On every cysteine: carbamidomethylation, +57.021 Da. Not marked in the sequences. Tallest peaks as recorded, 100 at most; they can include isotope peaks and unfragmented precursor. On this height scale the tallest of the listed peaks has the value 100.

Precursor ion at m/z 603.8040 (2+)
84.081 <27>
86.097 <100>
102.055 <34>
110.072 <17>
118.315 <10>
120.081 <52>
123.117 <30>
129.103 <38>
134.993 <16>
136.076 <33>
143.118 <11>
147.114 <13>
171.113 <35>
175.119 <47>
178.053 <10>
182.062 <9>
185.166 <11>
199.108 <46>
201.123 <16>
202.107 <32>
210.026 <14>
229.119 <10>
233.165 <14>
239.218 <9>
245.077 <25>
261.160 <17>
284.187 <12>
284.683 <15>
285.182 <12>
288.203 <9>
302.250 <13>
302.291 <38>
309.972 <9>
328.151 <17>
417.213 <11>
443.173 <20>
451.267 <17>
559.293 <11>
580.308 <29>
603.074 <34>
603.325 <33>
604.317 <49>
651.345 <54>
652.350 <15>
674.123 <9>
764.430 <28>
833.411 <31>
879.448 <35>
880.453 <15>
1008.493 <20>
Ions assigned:
175.119: y1
288.203: y2
451.267: y3
580.308: y4
651.345: y5
764.430: y6
879.448: y7
1008.493: y8
199.108: b2
328.151: b3
443.173: b4
171.113: a2
201.123: internal VE-28
229.119: internal VE
245.077: internal ED
86.097: L/I immonium
102.055: E immonium
136.076: Y immonium
652.350: y5 isotope
880.453: y7 isotope
Best match: (fo)-AVEDLAEYLR
Confidence in the match: 85%
Modified residues: formylation on the N-terminus
Molecular formula: C53H83N13O19
Share of listed intensity explained: 50%
Species: Ectocarpus siliculosus

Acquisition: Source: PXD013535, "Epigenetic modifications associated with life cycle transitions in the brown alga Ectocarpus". Species of origin: Ectocarpus siliculosus. Sample conditions: strain: Ec32; material: histones from isolated nuclei; extract: acid-extracted histones, SDS-PAGE gel band, protease digest. The digestion used trypsin. For these measurements the instrument was Q Exactive HF-X and fragmentation was done by HCD.